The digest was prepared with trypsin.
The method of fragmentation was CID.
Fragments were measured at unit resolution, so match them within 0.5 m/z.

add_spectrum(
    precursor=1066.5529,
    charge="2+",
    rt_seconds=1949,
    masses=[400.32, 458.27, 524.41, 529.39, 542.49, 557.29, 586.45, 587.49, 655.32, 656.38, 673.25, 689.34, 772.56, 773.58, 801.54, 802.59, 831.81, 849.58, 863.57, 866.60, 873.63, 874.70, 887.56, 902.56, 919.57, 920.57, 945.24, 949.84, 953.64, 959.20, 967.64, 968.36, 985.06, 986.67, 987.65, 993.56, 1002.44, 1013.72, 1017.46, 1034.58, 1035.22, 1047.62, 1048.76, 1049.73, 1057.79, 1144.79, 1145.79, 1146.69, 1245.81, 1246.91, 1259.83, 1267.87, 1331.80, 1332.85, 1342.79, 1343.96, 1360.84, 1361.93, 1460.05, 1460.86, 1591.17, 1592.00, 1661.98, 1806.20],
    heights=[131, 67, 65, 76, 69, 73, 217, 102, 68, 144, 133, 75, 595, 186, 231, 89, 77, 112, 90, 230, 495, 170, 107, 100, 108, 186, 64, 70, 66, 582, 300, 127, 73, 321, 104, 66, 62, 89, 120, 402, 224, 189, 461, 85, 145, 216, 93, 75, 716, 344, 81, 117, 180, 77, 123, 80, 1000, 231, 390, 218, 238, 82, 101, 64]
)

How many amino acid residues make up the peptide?
21 residues long.

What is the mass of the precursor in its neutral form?
First m/z − 1.00728, then × 2: 2131.091 Da.

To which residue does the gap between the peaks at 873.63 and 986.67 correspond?
Taking the difference yields 113.04, in agreement with leucine or isoleucine (L/I), residue mass 113.08.

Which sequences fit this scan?
VVQGSAMVDTSALTGESVPRK
Confidence in the match: secure
Competing matches: none in contention

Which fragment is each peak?
y3 400.32, b6-H2O 524.41, y10(2+) 529.39, b6 542.49, y5 586.45, y5 13C 587.49, b7-H2O 655.32, b7-NH3 656.38, y7 or b8 772.56, y16(2+) 831.81, y8 873.63, y8 13C 874.70, b9 887.56, y19(2+) 967.64, y9 986.67, y9 13C 987.65, b20(2+) 993.56, y20(2+) 1017.46, a11 1047.62, y10 1057.79, y11 1144.79, y11 13C 1145.79, b12 1146.69, y12 1245.81, y12 13C 1246.91, b13 1259.83, b14-H2O or y13-H2O 1342.79, y13 1360.84, y13 13C 1361.93, y14 1460.05, y14 13C 1460.86, y16 1661.98, y18 1806.20

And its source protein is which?
Cadmium, zinc and cobalt-transporting ATPase (cadA, O32219), residues 239 to 259.

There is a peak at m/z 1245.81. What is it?
The peak at m/z 1245.81 belongs to y12, i.e. the last 12 residues (TSALTGESVPRK), charge 1+.

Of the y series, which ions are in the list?
y3, y5, y8, y9, y10, y11, y12, y13, y14, y16, y18, y19 and y20.

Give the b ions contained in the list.
b6, b9, b12, b13 and b20.